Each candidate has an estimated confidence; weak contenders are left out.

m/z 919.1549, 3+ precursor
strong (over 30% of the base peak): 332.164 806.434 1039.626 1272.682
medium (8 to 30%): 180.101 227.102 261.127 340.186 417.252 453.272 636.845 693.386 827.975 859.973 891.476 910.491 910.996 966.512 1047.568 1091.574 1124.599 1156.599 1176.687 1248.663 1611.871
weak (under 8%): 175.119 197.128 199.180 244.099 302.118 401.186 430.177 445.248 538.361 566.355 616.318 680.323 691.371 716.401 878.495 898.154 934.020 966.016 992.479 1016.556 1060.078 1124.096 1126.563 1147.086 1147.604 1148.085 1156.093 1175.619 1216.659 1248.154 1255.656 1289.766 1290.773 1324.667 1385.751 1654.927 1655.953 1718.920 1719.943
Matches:
1. IM(+15.99)AIESFQTPGM(+15.99)QIHPLLLQNVSR	0.90
Elemental formula: C121H199N33O36S2
Precursor error: +8.4 ppm
Share of listed intensity explained: 45%
Cleavages seen: 11 of 23
Protein's organism: Toxoplasma gondii
Neutral mass: 2754.443 Da
Fragment annotation: 175.119 y1, 716.401 y6, 1039.626 y9, 1176.687 y10, 1289.766 y11, 1718.920 y15, 859.973 y15^2, 910.491 y16^2, 1091.574 y19^2, 1156.093 y20^2, 1248.154 y22^2, 261.127 b2, 332.164 b3, 445.248 b4, 1654.927 y15-CH4SO, 827.975 y15-CH4SO^2, 878.495 y16-CH4SO^2, 966.016 y17-NH3^2, 1124.096 y20-CH4SO^2, 1147.086 y20-H2O^2, 197.128 b2-CH4SO, 417.252 a4, 302.118 internal PGM(+15.99), 430.177 internal PGM(+15.99)Q, 910.996 y16^2 M+1, 966.512 y17-NH3^2 M+1, 1124.599 y20-CH4SO^2 M+1, 1156.599 y20^2 M+1, 1248.663 y22^2 M+1, 1290.773 y11 M+1

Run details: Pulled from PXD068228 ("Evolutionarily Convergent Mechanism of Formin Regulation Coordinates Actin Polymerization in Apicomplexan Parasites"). Origin (species): Toxoplasma gondii ME49. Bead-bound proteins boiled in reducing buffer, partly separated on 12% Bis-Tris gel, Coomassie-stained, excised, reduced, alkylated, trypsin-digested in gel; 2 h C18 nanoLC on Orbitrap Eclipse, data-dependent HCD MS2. Sample details: strain: ME49; extract: in-gel tryptic digest. Proteolysis was carried out with trypsin. Instrument: Orbitrap Eclipse.